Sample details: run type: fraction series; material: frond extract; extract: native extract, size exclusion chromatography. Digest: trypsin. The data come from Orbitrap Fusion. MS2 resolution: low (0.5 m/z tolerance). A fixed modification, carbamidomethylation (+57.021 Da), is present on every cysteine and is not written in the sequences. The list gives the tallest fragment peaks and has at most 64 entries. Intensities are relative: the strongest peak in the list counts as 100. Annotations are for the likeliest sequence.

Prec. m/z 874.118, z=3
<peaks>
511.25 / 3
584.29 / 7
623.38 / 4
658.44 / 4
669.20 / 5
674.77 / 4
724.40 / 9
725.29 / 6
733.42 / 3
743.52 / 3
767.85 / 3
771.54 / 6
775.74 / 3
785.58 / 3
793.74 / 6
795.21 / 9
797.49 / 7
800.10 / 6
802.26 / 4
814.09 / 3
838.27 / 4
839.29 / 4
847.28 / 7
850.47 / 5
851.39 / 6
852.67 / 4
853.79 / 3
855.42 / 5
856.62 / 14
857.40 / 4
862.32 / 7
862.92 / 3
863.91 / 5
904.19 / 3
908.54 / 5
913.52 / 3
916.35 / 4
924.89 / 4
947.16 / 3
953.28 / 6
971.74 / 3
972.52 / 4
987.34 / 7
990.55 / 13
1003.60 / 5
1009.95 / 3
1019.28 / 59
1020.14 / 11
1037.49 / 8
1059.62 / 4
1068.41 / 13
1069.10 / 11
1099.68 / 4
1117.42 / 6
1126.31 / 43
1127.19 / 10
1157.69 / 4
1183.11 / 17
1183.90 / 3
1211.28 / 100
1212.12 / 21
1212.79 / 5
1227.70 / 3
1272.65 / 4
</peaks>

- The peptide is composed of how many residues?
  Length: 25 residues.

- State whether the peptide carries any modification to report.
  Modified: yes (oxidation on M23).

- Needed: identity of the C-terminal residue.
  Lysine (K).

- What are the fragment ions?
  - y6, 724.40
- y7, 795.21
- y8, 908.54
- y9, 1037.49
- y17²⁺, 947.16
- y19²⁺, 1019.28
- y20²⁺, 1068.41
- y21²⁺, 1126.31
- y22²⁺, 1183.11
- y23²⁺, 1211.28
- b6, 584.29
- b13, 1227.70
- y18²⁺ or b20-H2O²⁺, 990.55

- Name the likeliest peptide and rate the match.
  AQGLDVGSSLVEADKLELATSLM(ox)EK (firm)

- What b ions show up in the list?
  b6 and b13.